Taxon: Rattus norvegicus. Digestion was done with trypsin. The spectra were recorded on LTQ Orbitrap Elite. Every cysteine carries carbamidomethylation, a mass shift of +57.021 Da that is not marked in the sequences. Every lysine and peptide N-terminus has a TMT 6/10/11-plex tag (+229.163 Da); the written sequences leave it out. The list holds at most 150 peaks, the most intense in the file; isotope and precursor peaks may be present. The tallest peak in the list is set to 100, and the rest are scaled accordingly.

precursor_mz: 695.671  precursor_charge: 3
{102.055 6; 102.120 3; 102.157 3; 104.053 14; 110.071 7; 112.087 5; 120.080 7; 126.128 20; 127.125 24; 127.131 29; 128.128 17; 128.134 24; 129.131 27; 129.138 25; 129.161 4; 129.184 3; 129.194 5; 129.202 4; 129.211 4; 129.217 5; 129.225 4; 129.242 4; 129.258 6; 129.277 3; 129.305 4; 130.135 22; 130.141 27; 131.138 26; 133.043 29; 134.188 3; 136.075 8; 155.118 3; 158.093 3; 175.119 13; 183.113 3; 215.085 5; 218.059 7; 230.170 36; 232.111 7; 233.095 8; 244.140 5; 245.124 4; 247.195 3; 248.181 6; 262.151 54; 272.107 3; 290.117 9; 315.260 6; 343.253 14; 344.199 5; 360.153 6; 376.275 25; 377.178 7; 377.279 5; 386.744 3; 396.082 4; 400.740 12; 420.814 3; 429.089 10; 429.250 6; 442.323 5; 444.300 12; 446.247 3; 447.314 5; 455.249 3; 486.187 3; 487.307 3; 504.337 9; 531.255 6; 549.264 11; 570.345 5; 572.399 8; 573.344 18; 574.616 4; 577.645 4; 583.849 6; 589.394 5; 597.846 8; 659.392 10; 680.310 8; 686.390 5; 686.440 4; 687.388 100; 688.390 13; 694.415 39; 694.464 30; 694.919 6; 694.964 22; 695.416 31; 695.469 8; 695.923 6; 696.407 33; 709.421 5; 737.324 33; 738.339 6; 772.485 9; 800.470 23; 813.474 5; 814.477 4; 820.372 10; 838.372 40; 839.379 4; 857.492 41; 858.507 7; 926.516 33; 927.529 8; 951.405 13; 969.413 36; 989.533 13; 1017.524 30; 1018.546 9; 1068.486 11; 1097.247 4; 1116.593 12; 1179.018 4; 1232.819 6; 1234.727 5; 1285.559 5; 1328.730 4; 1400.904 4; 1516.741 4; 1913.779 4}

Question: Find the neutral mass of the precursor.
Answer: M = (m/z − 1.00728) × 3 = 2083.991 Da.

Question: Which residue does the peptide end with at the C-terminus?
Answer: It is arginine (R).

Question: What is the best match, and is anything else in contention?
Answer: ITENIGCVMTGMTADSR
Confidence: 99%

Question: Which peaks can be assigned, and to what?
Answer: 102.055 (E immonium), 104.053 (M immonium), 112.087 (R-NH3 immonium), 126.128 (tag reporter), 127.125 (tag reporter), 127.131 (tag reporter), 128.128 (tag reporter), 128.134 (tag reporter), 129.131 (tag reporter), 129.138 (tag reporter), 130.135 (tag reporter), 130.141 (tag reporter), 131.138 (tag reporter), 133.043 (C(cam) immonium), 158.093 (y1-NH3), 175.119 (y1), 215.085 (int(MT-H2O)), 218.059 (int(GC)), 230.170 (cleaved tag), 233.095 (int(MT)), 244.140 (y2-H2O), 245.124 (y2-NH3), 262.151 (y2), 272.107 (int(MTG-H2O)), 290.117 (int(MTG)), 315.260 (a1), 343.253 (b1), 360.153 (y3-NH3), 377.178 (y3), 444.300 (b2), 531.255 (y5-H2O), 549.264 (y5), 573.344 (b3), 659.392 (a4), 680.310 (y6), 687.388 (b4), 688.390 (b4 iso1), 737.324 (y7), 800.470 (b5), 838.372 (y8), 839.379 (y8 iso1), 857.492 (b6), 951.405 (y9-H2O), 969.413 (y9), 989.533 (a7), 1017.524 (b7), 1068.486 (y10), 1116.593 (b8)

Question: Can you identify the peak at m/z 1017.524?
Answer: m/z 1017.524 is labelled b7, which refers to the first 7 residues (ITENIGC), charge 1+.